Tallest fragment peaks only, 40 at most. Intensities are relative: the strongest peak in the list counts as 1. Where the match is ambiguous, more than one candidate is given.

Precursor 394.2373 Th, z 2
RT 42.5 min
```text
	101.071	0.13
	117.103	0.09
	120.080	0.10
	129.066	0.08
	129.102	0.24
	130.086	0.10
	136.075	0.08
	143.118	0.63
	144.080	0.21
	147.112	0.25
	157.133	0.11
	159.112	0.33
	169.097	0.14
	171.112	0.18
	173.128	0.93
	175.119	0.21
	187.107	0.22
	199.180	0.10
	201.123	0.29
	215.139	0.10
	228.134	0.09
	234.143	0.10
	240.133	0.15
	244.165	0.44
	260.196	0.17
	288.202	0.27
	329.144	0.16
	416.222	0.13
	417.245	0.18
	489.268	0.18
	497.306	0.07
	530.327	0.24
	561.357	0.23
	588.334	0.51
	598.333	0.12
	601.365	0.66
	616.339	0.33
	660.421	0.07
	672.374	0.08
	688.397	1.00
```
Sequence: VSALEIR 99%
Formula: C34H62N10O11 | Theoretical neutral mass: 786.4600 Da | Mass error: +0.1 ppm | Share of listed intensity explained: 35% | Cleavages seen: 6 of 6 | Measured neutral mass: 786.460 Da | Order not shown by the fragments: none
Peaks accounted for:
| m/z | ion |
|---|---|
| 175.119 | y1 |
| 288.202 | y2 |
| 417.245 | y3 |
| 530.327 | y4 |
| 601.365 | y5 |
| 688.397 | y6 |
| 187.107 | b2 |
| 169.097 | b2-H2O |
| 240.133 | b3-H2O |
| 159.112 | a2 |

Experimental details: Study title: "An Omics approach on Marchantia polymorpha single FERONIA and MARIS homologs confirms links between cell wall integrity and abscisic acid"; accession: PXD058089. Sample source (organism): Marchantia polymorpha. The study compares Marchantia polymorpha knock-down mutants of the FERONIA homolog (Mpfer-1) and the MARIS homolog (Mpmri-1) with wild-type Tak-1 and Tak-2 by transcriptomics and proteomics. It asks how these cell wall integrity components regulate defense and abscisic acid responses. Recorded for this sample: run type: fraction series; material: thallus with rhizoids; pooled conditions: Tak-1, Tak-2, Mpfer-1, Mpmri-1; extract: strong cation exchange fractionation; fraction: SCX fraction 6. The peptides result from digestion with trypsin. The instrument was Q Exactive Plus, and the fragmentation method was HCD.